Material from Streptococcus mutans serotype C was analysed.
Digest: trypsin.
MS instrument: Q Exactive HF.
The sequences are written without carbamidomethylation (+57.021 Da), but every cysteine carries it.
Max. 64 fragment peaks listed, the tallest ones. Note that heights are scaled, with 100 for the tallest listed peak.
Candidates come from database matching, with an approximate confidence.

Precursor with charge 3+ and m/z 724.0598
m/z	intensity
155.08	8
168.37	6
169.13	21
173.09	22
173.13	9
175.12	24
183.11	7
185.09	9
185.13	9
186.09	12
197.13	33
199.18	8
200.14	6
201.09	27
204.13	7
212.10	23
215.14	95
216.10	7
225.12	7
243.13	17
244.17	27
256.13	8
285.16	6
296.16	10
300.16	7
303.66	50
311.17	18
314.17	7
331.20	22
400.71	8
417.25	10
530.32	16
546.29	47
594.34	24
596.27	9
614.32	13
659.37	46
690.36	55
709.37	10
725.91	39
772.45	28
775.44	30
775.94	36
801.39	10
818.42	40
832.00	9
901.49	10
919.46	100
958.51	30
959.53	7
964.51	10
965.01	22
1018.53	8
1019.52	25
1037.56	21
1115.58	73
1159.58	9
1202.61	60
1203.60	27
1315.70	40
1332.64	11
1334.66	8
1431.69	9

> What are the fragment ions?
y1 +R = 175.12; y3 +IE = 417.25; y4 +L = 530.32; y5 +C = 690.36; y6 +Q = 818.42; y7 +T = 919.46; y8 +V = 1018.53; y9 +P = 1115.58; y10 +S = 1202.61; y11 +L = 1315.70; y17++ = 964.51; b2 +EI = 243.13; b3 +A = 314.17; y6-NH3 = 801.39; y6-H2O++ = 400.71; b2-H2O = 225.12; b3-H2O = 296.16; b6-H2O = 596.27; b10-H2O = 1037.56; a2 = 215.14; int. PV-CO = 169.13; int. AE-CO = 173.09; int. SP = 185.09; int. IA = 185.13; int. PV = 197.13; int. AE = 201.09; int. NGL = 285.16

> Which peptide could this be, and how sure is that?
- EIAENGLKLSPVTQCLIER, probability 90%
Likely co-fragmented peptide: TKVNHLKNPSALFVIANSGELLSQSPK (4+, m/z 723.91): y2 = 244.17; y3 = 331.20; y5 = 546.29; y6 = 659.37; y7 = 772.45; y8 = 901.49